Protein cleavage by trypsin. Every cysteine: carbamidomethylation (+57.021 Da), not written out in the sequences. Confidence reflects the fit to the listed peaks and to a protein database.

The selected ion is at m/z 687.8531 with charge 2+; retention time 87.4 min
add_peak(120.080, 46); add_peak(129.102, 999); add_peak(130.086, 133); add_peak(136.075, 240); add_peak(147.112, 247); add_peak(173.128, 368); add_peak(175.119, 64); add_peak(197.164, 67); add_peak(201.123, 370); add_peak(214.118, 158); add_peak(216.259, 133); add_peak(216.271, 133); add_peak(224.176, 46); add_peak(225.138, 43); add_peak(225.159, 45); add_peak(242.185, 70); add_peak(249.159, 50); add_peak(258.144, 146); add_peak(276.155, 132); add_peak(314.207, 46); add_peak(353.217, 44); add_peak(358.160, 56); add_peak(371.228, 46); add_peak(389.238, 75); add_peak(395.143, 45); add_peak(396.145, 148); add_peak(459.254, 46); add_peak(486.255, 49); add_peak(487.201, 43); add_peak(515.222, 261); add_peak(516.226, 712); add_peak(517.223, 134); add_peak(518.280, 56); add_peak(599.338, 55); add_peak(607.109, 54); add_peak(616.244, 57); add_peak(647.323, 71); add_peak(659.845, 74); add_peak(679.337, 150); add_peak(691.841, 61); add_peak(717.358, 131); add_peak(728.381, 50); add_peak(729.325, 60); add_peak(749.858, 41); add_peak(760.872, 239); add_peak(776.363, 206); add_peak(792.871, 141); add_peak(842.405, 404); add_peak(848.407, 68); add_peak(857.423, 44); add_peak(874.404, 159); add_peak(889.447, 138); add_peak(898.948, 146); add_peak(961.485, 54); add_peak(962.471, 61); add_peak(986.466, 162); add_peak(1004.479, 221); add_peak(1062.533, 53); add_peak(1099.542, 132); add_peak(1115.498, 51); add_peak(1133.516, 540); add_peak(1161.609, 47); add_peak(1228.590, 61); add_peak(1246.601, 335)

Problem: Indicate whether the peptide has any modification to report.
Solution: No reportable modification.

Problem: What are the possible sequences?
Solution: KLEDIEEELEK - 0.99

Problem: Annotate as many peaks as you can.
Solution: 129.102 (y1-H2O), 130.086 (y1-NH3), 147.112 (y1), 224.176 (b2-H2O), 225.159 (b2-NH3), 242.185 (b2), 258.144 (y2-H2O), 276.155 (y2), 353.217 (b3-H2O), 358.160 (internal LED), 371.228 (b3), 389.238 (y3), 486.255 (b4), 487.201 (internal EDIE), 518.280 (y4), 599.338 (b5), 647.323 (y5), 679.337 (parent-NH3^2), 728.381 (b6), 776.363 (y6), 857.423 (b7), 889.447 (y7), 986.466 (b8), 1004.479 (y8), 1099.542 (b9), 1115.498 (y9-H2O), 1133.516 (y9), 1228.590 (b10), 1246.601 (y10)

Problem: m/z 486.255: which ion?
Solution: The ion b4 accounts for m/z 486.255: the first 4 residues (KLED), charge 1+.

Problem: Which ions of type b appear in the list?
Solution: b2, b3, b4, b5, b6, b7, b8, b9 and b10.

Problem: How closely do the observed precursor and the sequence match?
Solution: Calculation gives m/z 687.8536, hence an error of -0.7 ppm.

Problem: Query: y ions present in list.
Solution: y1, y2, y3, y4, y5, y6, y7, y8, y9 and y10.